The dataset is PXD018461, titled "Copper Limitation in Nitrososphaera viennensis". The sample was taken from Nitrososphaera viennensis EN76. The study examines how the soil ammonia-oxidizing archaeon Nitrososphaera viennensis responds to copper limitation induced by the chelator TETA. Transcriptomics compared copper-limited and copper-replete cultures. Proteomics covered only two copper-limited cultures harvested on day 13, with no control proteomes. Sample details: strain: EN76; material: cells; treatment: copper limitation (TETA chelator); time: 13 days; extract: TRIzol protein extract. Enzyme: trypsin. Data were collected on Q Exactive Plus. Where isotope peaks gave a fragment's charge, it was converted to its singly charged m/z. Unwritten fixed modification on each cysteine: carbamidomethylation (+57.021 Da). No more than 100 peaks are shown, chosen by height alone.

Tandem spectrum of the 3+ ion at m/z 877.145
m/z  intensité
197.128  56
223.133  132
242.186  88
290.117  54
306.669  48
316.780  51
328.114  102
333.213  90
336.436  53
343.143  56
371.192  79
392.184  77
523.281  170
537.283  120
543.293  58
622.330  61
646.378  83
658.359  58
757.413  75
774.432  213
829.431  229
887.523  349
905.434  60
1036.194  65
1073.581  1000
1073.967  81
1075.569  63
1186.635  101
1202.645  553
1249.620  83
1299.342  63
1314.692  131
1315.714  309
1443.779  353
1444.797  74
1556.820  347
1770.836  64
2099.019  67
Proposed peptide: IGITCRQPFLGALEWIQEEIKK, probability 0.90
Organism: Nitrososphaera viennensis
Precursor neutral mass: 2628.413 Da
Peaks accounted for: int IK 242.186; int IQE 371.192; b9 2+ 537.283; b11 2+ 622.330; y5 646.378; y10 2+ 658.359; y6-NH3 757.413; y6 774.432; b7 829.431; y7 887.523; y8 1073.581; b10 1186.635; y9 1202.645; b12 1314.692; y10 1315.714; y12 1443.779; b14 1556.820